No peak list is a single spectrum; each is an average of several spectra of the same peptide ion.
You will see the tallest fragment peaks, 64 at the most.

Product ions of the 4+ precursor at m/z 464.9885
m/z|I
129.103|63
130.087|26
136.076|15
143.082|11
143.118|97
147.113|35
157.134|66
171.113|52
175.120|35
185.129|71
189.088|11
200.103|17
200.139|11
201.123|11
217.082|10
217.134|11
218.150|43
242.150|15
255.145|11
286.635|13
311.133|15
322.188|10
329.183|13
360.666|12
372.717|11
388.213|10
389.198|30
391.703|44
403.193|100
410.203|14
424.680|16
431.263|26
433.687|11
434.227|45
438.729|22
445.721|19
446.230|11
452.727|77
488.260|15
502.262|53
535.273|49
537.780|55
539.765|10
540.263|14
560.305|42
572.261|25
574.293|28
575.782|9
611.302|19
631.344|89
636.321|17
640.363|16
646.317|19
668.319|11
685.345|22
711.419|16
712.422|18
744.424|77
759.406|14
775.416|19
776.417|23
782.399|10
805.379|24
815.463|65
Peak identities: y1 147.113, y2 218.150, y4 434.227, y5 535.273, y6 636.321, b2 185.129, b3 322.188, b5 540.263, b7 668.319, b8 805.379, b8(2+) 403.193, b9(2+) 452.727, b10(2+) 502.262, b11(2+) 537.780, y1-H2O 129.103, y1-NH3 130.087, y2-H2O 200.139, y2-NH3 201.123, y3-H2O 329.183, a2 157.134
Plausible peptides:
* LAHAM[+15.9949]GAHVVAFTTSEAK [firm]
PTMs: oxidation on M5; Calculated monoisotopic mass: 1855.9251 Da; Bonds covered: 13 of 17; Organism: Escherichia coli; Residues whose order the peaks leave open: L1-A2, A4-M5, G6-A7, S15-E16

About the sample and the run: Organism of origin: Escherichia coli. The fragmentation method was HCD.